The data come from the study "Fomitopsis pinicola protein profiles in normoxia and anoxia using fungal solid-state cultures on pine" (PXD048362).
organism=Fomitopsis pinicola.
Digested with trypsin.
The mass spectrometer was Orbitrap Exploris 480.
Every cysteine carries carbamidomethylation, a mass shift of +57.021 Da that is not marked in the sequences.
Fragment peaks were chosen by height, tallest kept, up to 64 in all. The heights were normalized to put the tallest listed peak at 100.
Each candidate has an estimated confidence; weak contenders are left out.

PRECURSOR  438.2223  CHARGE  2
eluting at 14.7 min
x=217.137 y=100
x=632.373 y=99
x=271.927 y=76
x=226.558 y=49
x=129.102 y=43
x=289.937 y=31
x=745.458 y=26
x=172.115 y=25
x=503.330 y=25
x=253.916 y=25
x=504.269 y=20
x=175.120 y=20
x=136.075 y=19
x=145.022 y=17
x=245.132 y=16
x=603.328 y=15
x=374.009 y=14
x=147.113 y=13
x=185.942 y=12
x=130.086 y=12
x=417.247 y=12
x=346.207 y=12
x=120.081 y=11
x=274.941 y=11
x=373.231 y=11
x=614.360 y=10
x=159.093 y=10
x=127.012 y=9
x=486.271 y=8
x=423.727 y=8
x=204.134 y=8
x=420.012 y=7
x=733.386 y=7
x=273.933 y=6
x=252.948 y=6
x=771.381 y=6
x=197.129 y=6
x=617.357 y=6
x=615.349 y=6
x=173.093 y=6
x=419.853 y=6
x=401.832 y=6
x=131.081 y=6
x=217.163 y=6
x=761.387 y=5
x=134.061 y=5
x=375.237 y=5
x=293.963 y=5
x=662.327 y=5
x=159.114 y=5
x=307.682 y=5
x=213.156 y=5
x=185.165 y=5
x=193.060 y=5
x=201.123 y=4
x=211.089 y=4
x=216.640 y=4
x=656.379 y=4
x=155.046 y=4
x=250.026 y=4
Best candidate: NGTWAAQK (confidence 90%)
Modifications: none; Calculated mass: 874.4297 Da; Matched intensity: 14%; Cleavages seen: 5 of 7; Precursor neutral mass: 874.430 Da; Order taken from the database: G2-T3, A6-Q7
Marked peaks: 129.102 y1-H2O; 603.328 y5; 147.113 y1; 130.086 y1-NH3; 417.247 y4; 346.207 y3; 159.093 imm W; 761.387 y7; 155.046 b2-NH3